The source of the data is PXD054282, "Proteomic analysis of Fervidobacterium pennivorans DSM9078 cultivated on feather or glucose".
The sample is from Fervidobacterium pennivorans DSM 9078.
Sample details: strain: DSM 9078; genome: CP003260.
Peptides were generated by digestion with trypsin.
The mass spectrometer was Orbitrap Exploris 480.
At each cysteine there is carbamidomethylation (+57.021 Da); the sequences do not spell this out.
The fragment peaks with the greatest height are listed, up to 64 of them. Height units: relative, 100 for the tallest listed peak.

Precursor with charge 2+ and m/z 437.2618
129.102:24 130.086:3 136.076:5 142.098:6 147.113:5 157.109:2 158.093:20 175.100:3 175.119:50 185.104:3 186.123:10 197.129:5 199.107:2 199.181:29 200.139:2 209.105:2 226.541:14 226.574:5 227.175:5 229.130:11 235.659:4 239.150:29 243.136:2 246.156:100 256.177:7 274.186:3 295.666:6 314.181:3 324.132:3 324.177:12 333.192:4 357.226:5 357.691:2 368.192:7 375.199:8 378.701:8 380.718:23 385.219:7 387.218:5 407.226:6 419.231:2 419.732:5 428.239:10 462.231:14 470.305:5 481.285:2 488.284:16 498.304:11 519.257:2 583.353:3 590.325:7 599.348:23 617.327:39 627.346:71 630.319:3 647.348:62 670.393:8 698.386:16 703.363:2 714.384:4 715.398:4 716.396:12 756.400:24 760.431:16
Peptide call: ILGKESAR
P(correct): 99%
Could also be: none
Elemental formula: C37H68N12O12
Precursor mass error: +1.2 ppm
Backbone bonds with an ion: 7 of 7
Neutral mass: 872.509 Da
Order not fixed by the main ion series: none
Peak labels:
129.102 24 ?
130.086 3 ?
136.076 5 ?
142.098 6 ?
147.113 5 ?
157.109 2 y1-H2O
158.093 20 y1-NH3
175.100 3 ?
175.119 50 y1
185.104 3 ?
186.123 10 int(GK)
197.129 5 ?
199.107 2 ?
199.181 29 a2
200.139 2 ?
209.105 2 ?
226.541 14 ?
226.574 5 ?
227.175 5 b2
229.130 11 y2-NH3
235.659 4 ?
239.150 29 ?
243.136 2 ?
246.156 100 y2
256.177 7 ?
274.186 3 ?
295.666 6 y5(2+)
314.181 3 ?
324.132 3 ?
324.177 12 y6(2+)
333.192 4 y3
357.226 5 ?
357.691 2 ?
368.192 7 ?
375.199 8 ?
378.701 8 ?
380.718 23 y7(2+)
385.219 7 ?
387.218 5 ?
407.226 6 ?
419.231 2 ?
419.732 5 ?
428.239 10 ?
462.231 14 y4
470.305 5 ?
481.285 2 ?
488.284 16 ?
498.304 11 ?
519.257 2 ?
583.353 3 ?
590.325 7 y5
599.348 23 ?
617.327 39 ?
627.346 71 ?
630.319 3 y6-NH3
647.348 62 y6
670.393 8 ?
698.386 16 ?
703.363 2 ?
714.384 4 ?
715.398 4 ?
716.396 12 ?
756.400 24 ?
760.431 16 y7
Probably co-isolated: VREIEAR, 2+, precursor 436.75. Ions: 256.177 [b2]; 375.199 [y3]; 385.219 [b3]; 488.284 [y4]; 498.304 [b4]; 617.327 [y5]; 627.346 [b5]; 698.386 [b6]